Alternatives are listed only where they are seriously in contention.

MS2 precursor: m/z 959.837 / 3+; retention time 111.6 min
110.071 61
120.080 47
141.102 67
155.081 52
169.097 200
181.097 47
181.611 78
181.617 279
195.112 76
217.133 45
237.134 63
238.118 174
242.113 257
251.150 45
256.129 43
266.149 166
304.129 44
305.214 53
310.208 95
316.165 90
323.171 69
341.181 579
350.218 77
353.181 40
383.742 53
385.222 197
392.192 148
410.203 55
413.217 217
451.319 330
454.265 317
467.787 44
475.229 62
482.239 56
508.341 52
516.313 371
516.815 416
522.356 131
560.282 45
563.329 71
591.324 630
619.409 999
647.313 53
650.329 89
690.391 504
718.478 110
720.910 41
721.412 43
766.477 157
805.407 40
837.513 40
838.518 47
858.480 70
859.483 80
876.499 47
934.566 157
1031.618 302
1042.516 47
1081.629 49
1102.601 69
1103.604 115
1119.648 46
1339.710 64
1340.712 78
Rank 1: [Acetyl]-AQVLHVPAPFPGT[Phospho]PGPASPPAFPAK[TMTpro] [very likely, 90%]; or [Acetyl]-AQVLHVPAPFPGTPGPAS[Phospho]PPAFPAK[TMTpro] [long shot, 10%]
Localization is not certain.
PTMs: acetylation on the N-terminus, phosphorylation on T13 and a TMTpro tag on K25
Backbone bonds with an ion: 15 of 24
Protein: KN motif and ankyrin repeat domain-containing protein 2 (KANK2, Q63ZY3)
Taxon: Homo sapiens
Stretches of unproven order: A1-Q2, P7-A8, P9-F10, P11-T13, P14-S18
What each peak is (best match):
110.071 61 imm. H
120.080 47 imm. F
141.102 67 internal-PA-CO
155.081 52 internal-PG
169.097 200 internal-PA
181.097 47 ?
181.611 78 ?
181.617 279 ?
195.112 76 internal-PP
217.133 45 ?
237.134 63 internal-HV
238.118 174 internal-PAS-H2O
242.113 257 b2
251.150 45 internal-LH
256.129 43 internal-PAS
266.149 166 internal-PAP
304.129 44 ?
305.214 53 intact tag
310.208 95 y3^2+
316.165 90 internal-APF
323.171 69 b3-H2O
341.181 579 b3
350.218 77 internal-VLH
353.181 40 internal-PASP
383.742 53 y4^2+
385.222 197 b7-H2O^2+
392.192 148 ?
410.203 55 internal-PGPAS
413.217 217 internal-PAPF
451.319 330 y1
454.265 317 b4
467.787 44 y6^2+
475.229 62 ?
482.239 56 ?
508.341 52 ?
516.313 371 y7^2+
516.815 416 y7^2+ 13C
522.356 131 y2
560.282 45 ?
563.329 71 a5
591.324 630 b5
619.409 999 y3
647.313 53 ?
650.329 89 ?
690.391 504 b6
718.478 110 ?
720.910 41 y12^2+
721.412 43 y12^2+ 13C
766.477 157 y4
805.407 40 ?
837.513 40 y5
838.518 47 ?
858.480 70 b8
859.483 80 ?
876.499 47 ?
934.566 157 y6
1031.618 302 y7
1042.516 47 ?
1081.629 49 ?
1102.601 69 b10
1103.604 115 ?
1119.648 46 ?
1339.710 64 b13-H3PO4
1340.712 78 b13-H3PO4 13C

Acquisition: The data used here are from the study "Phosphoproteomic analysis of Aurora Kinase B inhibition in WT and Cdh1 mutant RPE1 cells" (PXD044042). Sample origin: Homo sapiens. Urea lysis, reduction/alkylation, LysC/trypsin digestion, TMT16 labelling, pooling, Fe-NTA phosphopeptide enrichment, StageTip desalting; hrMS2 on Orbitrap Eclipse (flow-through fractionated by basic reverse phase for RTS-SPS-MS3). Digestion: trypsin. Instrument and fragmentation method: Orbitrap Eclipse, HCD.